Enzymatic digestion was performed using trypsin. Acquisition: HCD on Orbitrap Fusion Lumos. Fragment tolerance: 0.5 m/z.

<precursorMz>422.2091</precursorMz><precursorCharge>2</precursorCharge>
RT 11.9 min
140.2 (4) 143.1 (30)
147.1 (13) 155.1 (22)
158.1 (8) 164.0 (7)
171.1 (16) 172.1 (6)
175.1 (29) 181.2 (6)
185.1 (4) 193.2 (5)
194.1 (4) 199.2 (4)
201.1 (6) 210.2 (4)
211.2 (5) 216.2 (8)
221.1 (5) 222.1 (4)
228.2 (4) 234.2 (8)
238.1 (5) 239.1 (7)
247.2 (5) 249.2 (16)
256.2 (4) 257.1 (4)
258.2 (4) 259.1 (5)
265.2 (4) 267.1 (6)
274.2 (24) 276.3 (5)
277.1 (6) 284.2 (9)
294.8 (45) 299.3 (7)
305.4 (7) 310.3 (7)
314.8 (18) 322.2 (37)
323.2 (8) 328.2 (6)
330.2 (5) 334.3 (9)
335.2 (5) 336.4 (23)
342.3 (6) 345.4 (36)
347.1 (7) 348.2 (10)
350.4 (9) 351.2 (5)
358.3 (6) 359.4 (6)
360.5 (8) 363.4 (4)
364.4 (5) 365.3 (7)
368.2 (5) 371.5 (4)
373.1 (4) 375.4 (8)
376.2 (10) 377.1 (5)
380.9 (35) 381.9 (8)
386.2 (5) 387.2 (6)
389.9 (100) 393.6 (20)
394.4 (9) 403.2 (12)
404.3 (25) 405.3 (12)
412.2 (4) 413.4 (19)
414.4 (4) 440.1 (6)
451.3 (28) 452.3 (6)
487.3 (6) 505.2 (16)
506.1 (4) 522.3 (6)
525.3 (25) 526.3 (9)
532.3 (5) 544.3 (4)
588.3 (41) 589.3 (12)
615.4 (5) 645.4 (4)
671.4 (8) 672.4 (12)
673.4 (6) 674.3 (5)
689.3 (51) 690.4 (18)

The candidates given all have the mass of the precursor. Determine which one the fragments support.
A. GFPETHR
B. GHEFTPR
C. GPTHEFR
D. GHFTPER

GPTHEFR, choice C. Tally of matched b and y ions: 5 for A, 4 for B, 12 for C and 5 for D.

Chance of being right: 95%
Assigned peaks: 155.1: b2+; 175.1: y1+; 228.2: a3+; 238.1: b3-H2O+; 256.2: b3+; 294.8: y4++; 322.2: y2+; 345.4: y5++; 413.4: parent-H2O++; 451.3: y3+; 452.3: y3+ isotope; 522.3: b5+; 588.3: y4+; 589.3: y4+ isotope; 671.4: y5-H2O+; 689.3: y5+; 690.4: y5+ isotope